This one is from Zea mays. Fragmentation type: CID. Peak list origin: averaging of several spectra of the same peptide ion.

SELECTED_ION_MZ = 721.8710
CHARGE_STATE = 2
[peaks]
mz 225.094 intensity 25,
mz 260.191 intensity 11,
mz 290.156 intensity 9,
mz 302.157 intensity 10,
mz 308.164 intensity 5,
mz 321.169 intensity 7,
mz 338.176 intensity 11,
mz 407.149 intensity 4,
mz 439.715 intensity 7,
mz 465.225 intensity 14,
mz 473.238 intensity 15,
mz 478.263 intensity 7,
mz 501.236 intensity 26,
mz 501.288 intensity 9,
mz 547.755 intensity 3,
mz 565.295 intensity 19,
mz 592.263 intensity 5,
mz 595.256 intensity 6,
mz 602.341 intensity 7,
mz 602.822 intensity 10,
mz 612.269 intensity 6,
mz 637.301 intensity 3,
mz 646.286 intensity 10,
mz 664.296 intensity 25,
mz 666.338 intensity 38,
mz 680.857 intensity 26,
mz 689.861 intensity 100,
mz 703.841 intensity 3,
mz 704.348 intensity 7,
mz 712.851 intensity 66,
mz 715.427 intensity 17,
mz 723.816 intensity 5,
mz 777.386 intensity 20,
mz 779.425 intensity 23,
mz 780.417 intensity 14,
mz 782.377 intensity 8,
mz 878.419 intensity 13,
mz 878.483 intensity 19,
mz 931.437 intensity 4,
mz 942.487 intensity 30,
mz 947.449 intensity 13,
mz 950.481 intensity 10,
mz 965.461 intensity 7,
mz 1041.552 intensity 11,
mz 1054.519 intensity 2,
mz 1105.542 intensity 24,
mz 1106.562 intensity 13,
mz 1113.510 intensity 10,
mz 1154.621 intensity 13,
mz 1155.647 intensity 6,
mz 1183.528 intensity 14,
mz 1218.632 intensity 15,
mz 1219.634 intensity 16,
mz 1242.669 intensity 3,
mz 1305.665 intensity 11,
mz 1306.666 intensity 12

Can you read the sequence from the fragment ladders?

The precursor at m/z 721.8710, charge 2+, has a neutral mass of 1441.727 Da.

With water plus a proton (19.018) as the starting point, the y ladder from the C-terminus reads:
y2 260.191: +241.173 = tentatively K + L/I, order unknown
y4 478.263: +218.072 = tentatively A + M(+15.99), or M + S, order unknown
y5 565.295: +87.032 = S
y6 666.338: +101.043 = T
y7 779.425: +113.087 = L/I
y8 942.487: +163.062 = Y
y9 1105.542: +163.055 = Y
y10 1218.632: +113.090 = L/I
y11 1305.665: +87.033 = S
The whole peptide (MH+) lies 137.07 above the last y ion, matching H

The b ions, taken from the N-terminus, build up from a proton (1.007):
b2 225.094: +224.087 = tentatively H + S, order unknown
b3 338.176: +113.082 = L/I
b4 501.236: +163.060 = Y
b5 664.296: +163.060 = Y
b6 777.386: +113.090 = L/I
b7 878.419: +101.033 = T
b8 965.461: +87.042 = S
b10 1183.528: +218.067 = tentatively A + M(+15.99), or M + S, order unknown
MH+ less water exceeds the last b ion by 241.20, corresponding to tentatively K + L/I, order unknown

The steps fix HSLYYLTS<218.067><241.173>, where a mass stands for residues that they leave open. I and L are not distinguished.

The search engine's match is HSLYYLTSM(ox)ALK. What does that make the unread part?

- M(ox)A: calculated 218.073, observed 218.067
- LK: calculated 241.179, observed 241.173
Total: 1441.728 Da calculated, 1441.727 Da from the precursor.

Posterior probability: 99%
Peak assignments: 260.191 = y2 | 478.263 = y4 | 565.295 = y5 | 666.338 = y6 | 779.425 = y7 | 942.487 = y8 | 1105.542 = y9 | 1218.632 = y10 | 1305.665 = y11 | 225.094 = b2 | 338.176 = b3 | 501.236 = b4 | 664.296 = b5 | 777.386 = b6 | 878.419 = b7 | 439.715 = b7^2 | 965.461 = b8 | 1183.528 = b10 | 592.263 = b10^2 | 501.288 = y5-CH4SO | 602.341 = y6-CH4SO | 715.427 = y7-CH4SO | 878.483 = y8-CH4SO | 1041.552 = y9-CH4SO | 1154.621 = y10-CH4SO | 646.286 = b5-H2O | 947.449 = b8-H2O | 547.755 = b9-H2O^2 | 473.238 = a4 | 689.861 = precursor-CH4SO^2 | 712.851 = precursor-H2O^2 | 407.149 = TSM(ox)A internal | 465.225 = YLTS internal | 780.417 = y7 iso1 | 1106.562 = y9 iso1 | 1219.634 = y10 iso1 | 1306.666 = y11 iso1